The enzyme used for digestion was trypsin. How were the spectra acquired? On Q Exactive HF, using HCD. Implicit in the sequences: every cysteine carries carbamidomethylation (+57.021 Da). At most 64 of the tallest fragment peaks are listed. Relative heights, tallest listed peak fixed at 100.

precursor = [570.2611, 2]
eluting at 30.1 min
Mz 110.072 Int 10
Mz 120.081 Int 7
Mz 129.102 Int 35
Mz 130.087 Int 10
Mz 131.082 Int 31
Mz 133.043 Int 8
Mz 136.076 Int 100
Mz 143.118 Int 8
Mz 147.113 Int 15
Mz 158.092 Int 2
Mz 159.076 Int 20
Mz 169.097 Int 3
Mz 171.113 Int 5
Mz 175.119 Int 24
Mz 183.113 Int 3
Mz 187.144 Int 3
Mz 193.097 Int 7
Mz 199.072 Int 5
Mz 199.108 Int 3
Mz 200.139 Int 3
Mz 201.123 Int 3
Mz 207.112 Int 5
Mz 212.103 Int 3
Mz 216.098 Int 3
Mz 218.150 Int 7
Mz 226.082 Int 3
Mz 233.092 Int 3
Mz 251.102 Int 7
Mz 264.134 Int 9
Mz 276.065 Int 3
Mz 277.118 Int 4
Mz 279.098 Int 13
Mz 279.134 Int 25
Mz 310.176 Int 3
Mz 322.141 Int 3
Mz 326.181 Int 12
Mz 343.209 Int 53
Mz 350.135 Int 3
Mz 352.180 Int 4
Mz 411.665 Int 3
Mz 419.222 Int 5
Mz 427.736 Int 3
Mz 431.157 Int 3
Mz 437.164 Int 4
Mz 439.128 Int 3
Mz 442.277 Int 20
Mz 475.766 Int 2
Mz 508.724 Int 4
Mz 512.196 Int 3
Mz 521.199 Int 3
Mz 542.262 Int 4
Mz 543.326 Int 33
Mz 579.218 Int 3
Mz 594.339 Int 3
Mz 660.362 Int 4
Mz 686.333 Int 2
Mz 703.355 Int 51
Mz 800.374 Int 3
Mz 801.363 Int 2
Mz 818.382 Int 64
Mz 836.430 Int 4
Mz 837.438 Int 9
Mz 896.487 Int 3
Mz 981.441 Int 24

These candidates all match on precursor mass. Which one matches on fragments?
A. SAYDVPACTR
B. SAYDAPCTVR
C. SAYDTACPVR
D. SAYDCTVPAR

D.

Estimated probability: 99%
Interpreted peaks: 131.08 = a2, 133.04 = immonium C(cam), 136.08 = immonium Y, 158.09 = y1-17, 159.08 = b2, 169.10 = PA internal, 175.12 = y1, 183.11 = TV-18 internal, 201.12 = TV internal, 251.10 = YD-28 internal, 276.07 = DC internal, 279.10 = YD internal, 322.14 = b3, 326.18 = y3-17, 343.21 = y3, 350.14 = AYD internal, 352.18 = y6^2, 437.16 = b4, 439.13 = YDC internal, 442.28 = y4, 543.33 = y5, 686.33 = y6-17, 703.36 = y6, 800.37 = y7-18, 801.36 = y7-17, 818.38 = y7, 981.44 = y8